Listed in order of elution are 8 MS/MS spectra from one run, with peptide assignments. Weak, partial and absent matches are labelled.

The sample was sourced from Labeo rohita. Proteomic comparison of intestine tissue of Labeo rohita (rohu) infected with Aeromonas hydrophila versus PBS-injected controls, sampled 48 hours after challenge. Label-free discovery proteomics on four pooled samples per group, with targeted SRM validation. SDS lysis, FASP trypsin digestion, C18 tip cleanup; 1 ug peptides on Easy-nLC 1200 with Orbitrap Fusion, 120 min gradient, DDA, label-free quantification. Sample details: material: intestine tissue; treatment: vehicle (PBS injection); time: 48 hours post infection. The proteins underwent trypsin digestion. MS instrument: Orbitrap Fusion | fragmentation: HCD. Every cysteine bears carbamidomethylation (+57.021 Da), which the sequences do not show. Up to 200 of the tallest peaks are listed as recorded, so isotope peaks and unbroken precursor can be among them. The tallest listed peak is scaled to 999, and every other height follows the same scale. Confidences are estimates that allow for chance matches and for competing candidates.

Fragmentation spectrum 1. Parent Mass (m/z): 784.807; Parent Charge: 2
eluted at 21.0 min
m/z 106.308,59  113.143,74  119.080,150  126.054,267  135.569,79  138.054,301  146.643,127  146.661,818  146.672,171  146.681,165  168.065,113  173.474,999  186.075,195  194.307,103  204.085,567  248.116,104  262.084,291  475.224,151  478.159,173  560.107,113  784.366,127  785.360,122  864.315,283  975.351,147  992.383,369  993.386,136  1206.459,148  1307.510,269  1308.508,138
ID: no peptide assigned

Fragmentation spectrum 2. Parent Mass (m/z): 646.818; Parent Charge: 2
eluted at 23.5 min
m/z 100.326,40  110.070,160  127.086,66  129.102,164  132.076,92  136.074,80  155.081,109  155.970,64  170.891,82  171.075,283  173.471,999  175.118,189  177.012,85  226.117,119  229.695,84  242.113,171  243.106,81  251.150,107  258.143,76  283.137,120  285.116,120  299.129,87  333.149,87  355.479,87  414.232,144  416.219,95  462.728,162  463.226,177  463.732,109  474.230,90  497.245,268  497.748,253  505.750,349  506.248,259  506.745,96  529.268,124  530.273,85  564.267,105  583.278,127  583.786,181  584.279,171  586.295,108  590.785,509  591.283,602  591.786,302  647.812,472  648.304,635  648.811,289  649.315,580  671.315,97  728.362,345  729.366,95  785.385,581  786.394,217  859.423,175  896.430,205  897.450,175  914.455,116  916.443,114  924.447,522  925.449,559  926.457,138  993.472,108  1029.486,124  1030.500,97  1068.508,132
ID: none found

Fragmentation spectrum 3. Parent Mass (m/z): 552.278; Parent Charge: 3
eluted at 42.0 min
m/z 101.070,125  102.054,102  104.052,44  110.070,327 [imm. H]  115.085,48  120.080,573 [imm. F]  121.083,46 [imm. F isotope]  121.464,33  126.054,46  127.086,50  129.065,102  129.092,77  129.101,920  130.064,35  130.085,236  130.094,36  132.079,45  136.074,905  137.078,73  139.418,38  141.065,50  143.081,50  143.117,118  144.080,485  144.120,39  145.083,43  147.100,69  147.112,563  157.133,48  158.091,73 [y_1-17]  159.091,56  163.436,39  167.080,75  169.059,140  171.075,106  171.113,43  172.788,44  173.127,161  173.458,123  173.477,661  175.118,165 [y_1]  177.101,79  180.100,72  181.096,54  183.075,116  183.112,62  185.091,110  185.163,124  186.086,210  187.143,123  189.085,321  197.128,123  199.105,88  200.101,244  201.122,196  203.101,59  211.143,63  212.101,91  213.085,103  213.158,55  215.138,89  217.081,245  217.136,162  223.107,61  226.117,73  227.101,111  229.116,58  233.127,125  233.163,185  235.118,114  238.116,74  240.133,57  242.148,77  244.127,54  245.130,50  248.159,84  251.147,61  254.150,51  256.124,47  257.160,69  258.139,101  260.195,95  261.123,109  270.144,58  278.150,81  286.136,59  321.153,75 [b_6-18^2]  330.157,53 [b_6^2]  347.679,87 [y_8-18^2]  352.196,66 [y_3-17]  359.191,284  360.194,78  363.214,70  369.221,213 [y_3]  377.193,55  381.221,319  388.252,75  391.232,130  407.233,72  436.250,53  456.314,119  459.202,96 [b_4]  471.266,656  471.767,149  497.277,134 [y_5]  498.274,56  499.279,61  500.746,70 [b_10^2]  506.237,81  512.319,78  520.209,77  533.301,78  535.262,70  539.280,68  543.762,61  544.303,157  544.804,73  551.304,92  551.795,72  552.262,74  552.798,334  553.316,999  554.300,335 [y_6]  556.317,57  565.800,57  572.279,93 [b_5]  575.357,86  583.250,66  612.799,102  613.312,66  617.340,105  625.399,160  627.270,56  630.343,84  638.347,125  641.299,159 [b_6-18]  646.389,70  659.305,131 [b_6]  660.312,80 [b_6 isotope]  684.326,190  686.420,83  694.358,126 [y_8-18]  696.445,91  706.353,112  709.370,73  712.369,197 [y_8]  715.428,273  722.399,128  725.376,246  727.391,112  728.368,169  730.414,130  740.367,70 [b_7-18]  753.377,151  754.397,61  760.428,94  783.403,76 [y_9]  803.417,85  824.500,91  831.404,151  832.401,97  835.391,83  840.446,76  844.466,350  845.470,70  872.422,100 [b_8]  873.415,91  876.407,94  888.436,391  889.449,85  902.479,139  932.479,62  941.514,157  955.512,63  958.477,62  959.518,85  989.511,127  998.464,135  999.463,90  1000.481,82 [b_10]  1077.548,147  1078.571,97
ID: HSSFISVNAGTGGAPPR (prob. 0.90); alternatively AQLTDKYESIEETK (prob. 0.05)
Probably mixed in: KVQVGLAQFSTDPHK/3 at m/z 552.30, with y_1 147.112, y_3 381.221, b_5 512.319, b_6 625.399, y_6 684.326

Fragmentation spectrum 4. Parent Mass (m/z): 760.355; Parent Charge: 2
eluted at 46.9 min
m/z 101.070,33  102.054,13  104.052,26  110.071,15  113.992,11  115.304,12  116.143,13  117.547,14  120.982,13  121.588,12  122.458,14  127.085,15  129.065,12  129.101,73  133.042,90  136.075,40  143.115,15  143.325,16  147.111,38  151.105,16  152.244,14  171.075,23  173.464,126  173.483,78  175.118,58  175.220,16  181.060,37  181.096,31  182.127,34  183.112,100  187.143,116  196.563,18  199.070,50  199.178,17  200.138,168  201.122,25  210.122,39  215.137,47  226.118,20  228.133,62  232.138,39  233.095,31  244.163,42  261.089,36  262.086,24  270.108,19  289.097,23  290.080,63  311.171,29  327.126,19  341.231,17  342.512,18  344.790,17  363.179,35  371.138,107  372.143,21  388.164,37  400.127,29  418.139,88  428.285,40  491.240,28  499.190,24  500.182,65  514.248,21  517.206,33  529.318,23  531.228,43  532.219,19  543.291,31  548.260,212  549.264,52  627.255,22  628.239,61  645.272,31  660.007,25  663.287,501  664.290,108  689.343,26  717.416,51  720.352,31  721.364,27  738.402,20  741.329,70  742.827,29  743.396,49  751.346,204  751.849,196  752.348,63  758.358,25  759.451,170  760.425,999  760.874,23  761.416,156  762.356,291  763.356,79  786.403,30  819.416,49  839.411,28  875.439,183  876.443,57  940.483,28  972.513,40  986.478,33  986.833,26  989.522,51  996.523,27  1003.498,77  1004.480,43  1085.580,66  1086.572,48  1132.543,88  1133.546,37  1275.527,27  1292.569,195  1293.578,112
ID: unidentified

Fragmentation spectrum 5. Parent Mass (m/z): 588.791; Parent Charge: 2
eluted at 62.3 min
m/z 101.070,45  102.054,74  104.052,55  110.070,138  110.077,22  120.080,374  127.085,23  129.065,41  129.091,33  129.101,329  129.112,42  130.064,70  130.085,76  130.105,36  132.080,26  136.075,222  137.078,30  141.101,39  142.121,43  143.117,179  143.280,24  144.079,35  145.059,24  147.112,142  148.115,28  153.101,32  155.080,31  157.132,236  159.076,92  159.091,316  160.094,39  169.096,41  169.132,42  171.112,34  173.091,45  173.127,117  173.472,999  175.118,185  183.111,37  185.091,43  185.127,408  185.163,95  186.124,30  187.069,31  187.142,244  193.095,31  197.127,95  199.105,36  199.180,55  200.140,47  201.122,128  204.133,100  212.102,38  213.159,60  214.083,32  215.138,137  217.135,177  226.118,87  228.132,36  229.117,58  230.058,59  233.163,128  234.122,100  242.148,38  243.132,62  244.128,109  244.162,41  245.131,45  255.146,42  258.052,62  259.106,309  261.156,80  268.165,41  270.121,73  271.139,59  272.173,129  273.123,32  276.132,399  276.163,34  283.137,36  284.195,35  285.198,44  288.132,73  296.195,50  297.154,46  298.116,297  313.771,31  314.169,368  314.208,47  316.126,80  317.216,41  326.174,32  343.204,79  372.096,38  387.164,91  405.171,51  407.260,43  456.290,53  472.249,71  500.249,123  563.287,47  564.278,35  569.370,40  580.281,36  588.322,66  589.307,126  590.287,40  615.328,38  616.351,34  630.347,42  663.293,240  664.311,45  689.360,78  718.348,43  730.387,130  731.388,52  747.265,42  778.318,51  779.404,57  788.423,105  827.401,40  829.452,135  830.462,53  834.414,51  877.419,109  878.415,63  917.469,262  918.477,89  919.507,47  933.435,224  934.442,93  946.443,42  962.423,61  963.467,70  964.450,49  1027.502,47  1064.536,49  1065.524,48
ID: no confident match

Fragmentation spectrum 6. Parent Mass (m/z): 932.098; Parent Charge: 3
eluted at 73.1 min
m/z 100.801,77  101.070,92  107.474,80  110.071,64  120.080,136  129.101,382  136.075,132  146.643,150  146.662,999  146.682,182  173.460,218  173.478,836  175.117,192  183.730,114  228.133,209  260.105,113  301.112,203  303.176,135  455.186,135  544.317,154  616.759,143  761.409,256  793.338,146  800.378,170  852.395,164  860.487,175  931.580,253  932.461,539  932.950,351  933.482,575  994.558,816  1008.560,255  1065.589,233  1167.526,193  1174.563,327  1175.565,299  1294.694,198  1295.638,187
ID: no reliable match

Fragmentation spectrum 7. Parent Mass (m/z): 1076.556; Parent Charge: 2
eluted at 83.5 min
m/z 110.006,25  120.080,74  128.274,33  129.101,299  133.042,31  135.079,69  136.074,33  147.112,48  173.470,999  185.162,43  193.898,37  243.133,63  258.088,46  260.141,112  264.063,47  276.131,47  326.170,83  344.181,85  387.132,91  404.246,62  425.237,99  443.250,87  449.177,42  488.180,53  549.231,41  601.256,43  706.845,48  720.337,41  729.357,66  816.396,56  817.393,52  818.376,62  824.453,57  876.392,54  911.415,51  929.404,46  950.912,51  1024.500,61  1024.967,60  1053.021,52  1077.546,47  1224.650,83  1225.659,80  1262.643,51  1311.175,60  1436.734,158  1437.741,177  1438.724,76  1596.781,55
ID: none found

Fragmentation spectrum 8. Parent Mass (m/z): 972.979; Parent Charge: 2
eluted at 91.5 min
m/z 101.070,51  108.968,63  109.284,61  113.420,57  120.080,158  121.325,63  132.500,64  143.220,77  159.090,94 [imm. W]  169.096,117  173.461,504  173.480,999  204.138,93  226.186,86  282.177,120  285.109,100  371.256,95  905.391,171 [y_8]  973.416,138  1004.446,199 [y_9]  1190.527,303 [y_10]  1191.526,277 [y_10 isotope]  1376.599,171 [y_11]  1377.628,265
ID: SSLPALWWVNDSGEEVR (prob. 0.75)